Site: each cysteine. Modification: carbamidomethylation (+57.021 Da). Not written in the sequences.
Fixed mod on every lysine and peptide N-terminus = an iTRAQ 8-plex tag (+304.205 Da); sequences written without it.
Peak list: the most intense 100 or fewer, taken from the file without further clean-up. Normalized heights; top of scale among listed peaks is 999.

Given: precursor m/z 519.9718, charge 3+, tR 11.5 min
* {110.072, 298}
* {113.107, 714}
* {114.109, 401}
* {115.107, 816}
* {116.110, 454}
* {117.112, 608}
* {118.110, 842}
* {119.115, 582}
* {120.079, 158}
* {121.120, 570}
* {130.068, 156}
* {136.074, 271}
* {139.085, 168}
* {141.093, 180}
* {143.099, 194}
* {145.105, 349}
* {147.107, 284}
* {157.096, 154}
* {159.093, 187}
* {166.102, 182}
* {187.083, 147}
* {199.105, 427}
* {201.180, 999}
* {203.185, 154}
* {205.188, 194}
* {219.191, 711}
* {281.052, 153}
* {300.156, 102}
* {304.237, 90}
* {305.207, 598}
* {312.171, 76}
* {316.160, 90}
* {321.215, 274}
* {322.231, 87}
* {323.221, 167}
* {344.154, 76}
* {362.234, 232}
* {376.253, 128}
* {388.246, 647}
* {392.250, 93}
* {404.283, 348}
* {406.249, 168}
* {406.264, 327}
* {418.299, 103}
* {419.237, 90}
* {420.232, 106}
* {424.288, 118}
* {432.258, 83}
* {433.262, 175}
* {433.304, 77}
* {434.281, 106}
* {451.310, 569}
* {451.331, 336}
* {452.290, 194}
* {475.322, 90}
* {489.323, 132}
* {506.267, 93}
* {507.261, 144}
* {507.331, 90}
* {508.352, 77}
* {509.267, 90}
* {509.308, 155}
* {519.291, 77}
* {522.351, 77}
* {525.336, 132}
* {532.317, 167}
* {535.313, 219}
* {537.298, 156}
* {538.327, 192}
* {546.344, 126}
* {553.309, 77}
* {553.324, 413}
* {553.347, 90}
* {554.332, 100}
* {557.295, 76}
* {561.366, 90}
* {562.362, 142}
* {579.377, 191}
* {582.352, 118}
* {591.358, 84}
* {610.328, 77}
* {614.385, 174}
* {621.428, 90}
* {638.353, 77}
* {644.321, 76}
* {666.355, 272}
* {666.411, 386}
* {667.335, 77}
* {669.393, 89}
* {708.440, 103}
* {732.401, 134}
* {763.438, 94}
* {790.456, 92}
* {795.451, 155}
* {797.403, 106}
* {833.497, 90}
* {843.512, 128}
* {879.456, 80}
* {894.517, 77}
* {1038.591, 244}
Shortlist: {"TFIEPSQK": "strong"}
Modified residues: only the fixed ones
Calculated mass: 1556.9024 Da
Error: -5.6 ppm
Intensity explained: 36%
Bond coverage: 6 of 7
Peaks accounted for: 451.310 y1, 579.377 y2, 406.264 b1, 553.324 b2, 666.411 b3, 795.451 b4, 433.304 y1-H2O, 434.281 y1-NH3, 561.366 y2-H2O, 535.313 b2-H2O, 525.336 a2, 113.107 reporter, 114.109 reporter, 115.107 reporter, 116.110 reporter, 117.112 reporter, 118.110 reporter, 119.115 reporter, 121.120 reporter, 554.332 b2 M+1

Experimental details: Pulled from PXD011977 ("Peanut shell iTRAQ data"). The sample comes from Arachis hypogaea. Sample details: run type: fraction series; material: shell; extract: high-pH reversed-phase peptide fraction; itraq channels: mixed treatment conditions. The proteins were cleaved with trypsin. Spectra from TripleTOF 5600.